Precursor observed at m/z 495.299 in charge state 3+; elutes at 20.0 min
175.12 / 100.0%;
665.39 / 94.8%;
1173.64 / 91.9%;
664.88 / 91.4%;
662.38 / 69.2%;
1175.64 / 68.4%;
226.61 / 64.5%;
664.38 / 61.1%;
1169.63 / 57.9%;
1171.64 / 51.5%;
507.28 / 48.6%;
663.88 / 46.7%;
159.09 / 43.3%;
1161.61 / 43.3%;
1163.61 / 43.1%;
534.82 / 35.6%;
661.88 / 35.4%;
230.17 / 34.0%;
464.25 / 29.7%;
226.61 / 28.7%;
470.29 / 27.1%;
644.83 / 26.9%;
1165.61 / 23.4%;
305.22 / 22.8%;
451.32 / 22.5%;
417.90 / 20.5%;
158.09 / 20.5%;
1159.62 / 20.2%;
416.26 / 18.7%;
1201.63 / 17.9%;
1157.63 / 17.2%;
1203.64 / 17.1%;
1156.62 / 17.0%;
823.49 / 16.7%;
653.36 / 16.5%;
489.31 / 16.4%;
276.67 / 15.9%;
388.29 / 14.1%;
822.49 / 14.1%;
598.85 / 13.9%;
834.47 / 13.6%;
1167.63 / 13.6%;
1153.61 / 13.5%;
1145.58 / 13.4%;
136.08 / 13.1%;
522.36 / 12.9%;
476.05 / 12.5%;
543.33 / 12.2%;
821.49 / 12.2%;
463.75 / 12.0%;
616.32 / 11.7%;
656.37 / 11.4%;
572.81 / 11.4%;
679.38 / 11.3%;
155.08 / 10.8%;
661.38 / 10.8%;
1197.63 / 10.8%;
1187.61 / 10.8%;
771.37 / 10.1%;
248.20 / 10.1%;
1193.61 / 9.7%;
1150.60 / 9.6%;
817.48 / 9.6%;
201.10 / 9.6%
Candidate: [+304.2071]-SDK[+304.2071]EQLR
Match probability: 95%
Other contenders: -
Chemical formula: C51[13C]14H112N14[15N]4O20 | Backbone bonds with an ion: 5 of 6
Interpreted peaks:
- y1-NH3, 158.09
- y1, 175.12
- intact tag, 305.22
- y3, 416.26
- b3(2+), 470.29
- y5(2+), 489.31
- b2, 507.28
- b4(2+), 534.82
- b5(2+), 598.85

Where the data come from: organism=Mus musculus. The study examines how protein solubility changes in mouse neocortex during aging, profiling the insoluble proteome (insolubilome) as a readout of proteostasis. Neocortex tissue fractions from mice of different ages were labelled with 18-plex TMT, pooled and fractionated, so every run contains all conditions. Conditions of this sample: run type: fraction series; material: neocortex; fraction: basic pH fraction 64. The digestion used trypsin. Data were collected with HCD fragmentation on Orbitrap Exploris 480.